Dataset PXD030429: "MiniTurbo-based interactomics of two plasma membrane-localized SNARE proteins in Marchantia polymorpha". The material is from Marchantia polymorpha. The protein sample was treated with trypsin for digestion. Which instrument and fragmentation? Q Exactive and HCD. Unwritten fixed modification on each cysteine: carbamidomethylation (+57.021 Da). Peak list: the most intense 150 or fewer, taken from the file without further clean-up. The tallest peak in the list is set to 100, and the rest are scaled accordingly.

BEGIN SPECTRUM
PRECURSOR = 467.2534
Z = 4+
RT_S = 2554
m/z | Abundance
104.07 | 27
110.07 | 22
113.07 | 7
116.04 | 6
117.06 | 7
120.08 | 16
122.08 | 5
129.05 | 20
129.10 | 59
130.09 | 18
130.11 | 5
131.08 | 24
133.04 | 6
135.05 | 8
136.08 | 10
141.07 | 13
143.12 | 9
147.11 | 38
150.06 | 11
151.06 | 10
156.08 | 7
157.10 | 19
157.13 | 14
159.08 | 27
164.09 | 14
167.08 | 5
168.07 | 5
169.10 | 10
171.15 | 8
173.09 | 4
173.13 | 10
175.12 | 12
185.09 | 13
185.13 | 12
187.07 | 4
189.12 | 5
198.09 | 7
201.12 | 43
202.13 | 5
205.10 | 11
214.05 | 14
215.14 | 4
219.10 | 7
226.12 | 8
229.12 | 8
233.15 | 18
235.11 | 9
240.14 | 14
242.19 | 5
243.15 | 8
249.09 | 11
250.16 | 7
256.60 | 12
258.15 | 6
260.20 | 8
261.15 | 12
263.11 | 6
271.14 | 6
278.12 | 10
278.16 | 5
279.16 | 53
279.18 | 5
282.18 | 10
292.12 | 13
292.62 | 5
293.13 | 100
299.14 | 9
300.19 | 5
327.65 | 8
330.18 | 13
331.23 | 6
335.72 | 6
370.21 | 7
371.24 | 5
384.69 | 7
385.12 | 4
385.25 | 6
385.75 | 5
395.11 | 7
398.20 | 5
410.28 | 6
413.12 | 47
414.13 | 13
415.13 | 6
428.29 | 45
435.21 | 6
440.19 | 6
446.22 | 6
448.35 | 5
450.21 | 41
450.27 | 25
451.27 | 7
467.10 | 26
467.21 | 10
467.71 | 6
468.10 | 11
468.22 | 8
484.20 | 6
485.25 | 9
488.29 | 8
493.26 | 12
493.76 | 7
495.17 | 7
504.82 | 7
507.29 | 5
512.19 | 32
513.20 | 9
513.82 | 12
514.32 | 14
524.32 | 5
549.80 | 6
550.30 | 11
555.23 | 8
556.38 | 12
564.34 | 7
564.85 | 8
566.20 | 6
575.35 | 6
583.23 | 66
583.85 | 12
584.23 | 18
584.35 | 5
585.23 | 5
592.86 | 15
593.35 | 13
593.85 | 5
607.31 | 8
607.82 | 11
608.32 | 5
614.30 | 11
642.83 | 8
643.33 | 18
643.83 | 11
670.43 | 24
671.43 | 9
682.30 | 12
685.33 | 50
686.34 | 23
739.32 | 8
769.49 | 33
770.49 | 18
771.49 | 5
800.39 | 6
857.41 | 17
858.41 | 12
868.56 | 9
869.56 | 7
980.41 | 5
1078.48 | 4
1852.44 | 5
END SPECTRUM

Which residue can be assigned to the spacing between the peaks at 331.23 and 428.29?
The gap amounts to 97.06; the matching residue is proline (P) at residue mass 97.05.

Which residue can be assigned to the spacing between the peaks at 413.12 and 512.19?
The residue mass of valine (V) is 99.07, which matches the gap of 99.07.

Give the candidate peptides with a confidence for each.
CDHVAVGTGTVVNKPAIK
Conf.: near certain
Next best: none found

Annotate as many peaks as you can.
immonium H at 110.07, y1-H2O at 129.10, y1-NH3 at 130.09, y1-H2O M+1 at 130.11, a1 at 133.04, y1 at 147.11, internal VGT-H2O at 240.14, y2-H2O at 242.19, b4^2 at 256.60, internal VGT at 258.15, y2 at 260.20, internal PAI at 282.18, b5^2 at 292.12, b5^2 M+1 at 292.62, internal TVV at 300.19, y3 at 331.23, y6^2 at 335.72, a3 at 385.12, y7^2 at 385.25, y7^2 M+1 at 385.75, b3-H2O at 395.11, y4-H2O at 410.28, b3 at 413.12, b3 M+1 at 414.13, b3 M+2 at 415.13, y4 at 428.29, b9-H2O^2 at 440.19, a4 at 484.20, y10-H2O^2 at 504.82, b4 at 512.19, b4 M+1 at 513.20, y10^2 at 513.82, y10^2 M+1 at 514.32, a5 at 555.23, y5 at 556.38, y11^2 at 564.34, b5 at 583.23, y12-H2O^2 at 583.85, b5 M+1 at 584.23, y12-H2O^2 M+1 at 584.35, b5 M+2 at 585.23, y12^2 at 592.86, y12^2 M+1 at 593.35, y12^2 M+2 at 593.85, y6 at 670.43, y6 M+1 at 671.43, b6 at 682.30, b7 at 739.32, y7 at 769.49, y7 M+1 at 770.49, y8 at 868.56, y8 M+1 at 869.56

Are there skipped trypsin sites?
There are none.

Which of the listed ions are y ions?
y1, y2, y3, y4, y5, y6, y7, y8, y10, y11 and y12.

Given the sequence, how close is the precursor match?
We calculate m/z 467.2530, so the error is +0.8 ppm.